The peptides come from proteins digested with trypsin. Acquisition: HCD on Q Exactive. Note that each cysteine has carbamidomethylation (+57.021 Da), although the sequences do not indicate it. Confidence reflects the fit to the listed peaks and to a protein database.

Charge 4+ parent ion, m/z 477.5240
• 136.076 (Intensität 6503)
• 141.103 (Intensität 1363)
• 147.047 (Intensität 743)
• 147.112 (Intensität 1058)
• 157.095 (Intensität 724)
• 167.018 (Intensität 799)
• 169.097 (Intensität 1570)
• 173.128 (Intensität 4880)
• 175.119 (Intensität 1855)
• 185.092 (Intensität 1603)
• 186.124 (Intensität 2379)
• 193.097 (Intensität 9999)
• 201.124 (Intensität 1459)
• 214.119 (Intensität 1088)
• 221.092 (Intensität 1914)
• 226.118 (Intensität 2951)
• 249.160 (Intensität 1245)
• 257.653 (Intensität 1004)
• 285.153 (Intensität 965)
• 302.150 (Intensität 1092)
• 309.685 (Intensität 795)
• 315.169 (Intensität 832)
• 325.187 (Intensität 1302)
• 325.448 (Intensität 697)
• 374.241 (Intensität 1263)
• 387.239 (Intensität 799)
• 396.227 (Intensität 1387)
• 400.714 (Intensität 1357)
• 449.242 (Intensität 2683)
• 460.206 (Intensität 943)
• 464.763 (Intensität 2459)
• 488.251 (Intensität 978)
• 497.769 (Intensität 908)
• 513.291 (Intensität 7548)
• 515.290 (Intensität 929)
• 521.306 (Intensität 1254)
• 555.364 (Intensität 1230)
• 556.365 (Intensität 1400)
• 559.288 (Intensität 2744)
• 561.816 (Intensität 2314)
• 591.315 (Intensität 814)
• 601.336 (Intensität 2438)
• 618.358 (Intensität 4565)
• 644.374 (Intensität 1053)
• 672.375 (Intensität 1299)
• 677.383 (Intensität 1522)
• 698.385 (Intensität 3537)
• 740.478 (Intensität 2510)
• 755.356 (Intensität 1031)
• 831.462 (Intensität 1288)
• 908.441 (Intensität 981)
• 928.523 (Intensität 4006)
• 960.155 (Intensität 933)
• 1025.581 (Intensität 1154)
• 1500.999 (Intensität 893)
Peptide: APQVYILPPPAEQLSRK
Probability: 0.99
Modifications: none | Chemical formula: C88H143N23O24 | Precursor error: -0.4 ppm | Bond coverage: 9 of 16 | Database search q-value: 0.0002 | Neutral mass: 1906.067 Da | Order taken from the database: A1-P2, Q3-V4, A11-R16
Ion assignments:
| m/z | ion |
|---|---|
| 136.076 | imm(Y) |
| 141.103 | a(2) |
| 147.112 | y(1) |
| 169.097 | b(2) |
| 325.187 | int(PQV) |
| 396.227 | b(4) |
| 464.763 | y(8)++ |
| 488.251 | int(PQVY) |
| 513.291 | y(9)++ |
| 559.288 | b(5) |
| 561.816 | y(10)++ |
| 601.336 | int(PQVYI) |
| 618.358 | y(11)++ |
| 644.374 | a(6) |
| 672.375 | b(6) |
| 831.462 | y(7) |
| 928.523 | y(8) |
| 1025.581 | y(9) |